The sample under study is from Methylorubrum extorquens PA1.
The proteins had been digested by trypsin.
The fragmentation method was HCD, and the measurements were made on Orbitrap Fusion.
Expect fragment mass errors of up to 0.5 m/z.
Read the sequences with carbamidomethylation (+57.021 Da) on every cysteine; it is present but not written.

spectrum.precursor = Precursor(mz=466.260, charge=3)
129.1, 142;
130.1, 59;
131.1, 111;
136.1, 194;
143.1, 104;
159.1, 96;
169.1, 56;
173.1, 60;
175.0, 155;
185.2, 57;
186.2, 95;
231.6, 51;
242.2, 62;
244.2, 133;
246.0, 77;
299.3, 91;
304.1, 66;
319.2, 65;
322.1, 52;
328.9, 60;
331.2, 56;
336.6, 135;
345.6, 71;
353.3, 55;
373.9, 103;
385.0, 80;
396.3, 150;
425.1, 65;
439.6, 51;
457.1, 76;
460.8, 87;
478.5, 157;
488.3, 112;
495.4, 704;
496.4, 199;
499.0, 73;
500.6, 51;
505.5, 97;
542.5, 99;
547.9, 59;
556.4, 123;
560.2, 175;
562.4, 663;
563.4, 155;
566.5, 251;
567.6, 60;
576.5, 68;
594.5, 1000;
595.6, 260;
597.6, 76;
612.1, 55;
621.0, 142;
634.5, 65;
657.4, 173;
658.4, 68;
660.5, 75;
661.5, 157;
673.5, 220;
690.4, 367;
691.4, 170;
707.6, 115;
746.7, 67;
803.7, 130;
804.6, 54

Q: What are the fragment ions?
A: y4+ at 505.5 | y5+ +G at 562.4 | y6+ +Q at 690.4 | y12++ at 621.0 | b4+ at 396.3 | b5+ +V at 495.4 | b6+ +V at 594.5 | b7+ +I at 707.6 | y4-NH3+ at 488.3 | b5+ M+1 at 496.4 | y5+ M+1 at 563.4 | b6+ M+1 at 595.6 | y6+ M+1 at 691.4

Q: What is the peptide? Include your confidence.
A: RAPAVVIQGSNER (confidence 99%)

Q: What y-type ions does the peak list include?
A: y4, y5, y6 and y12.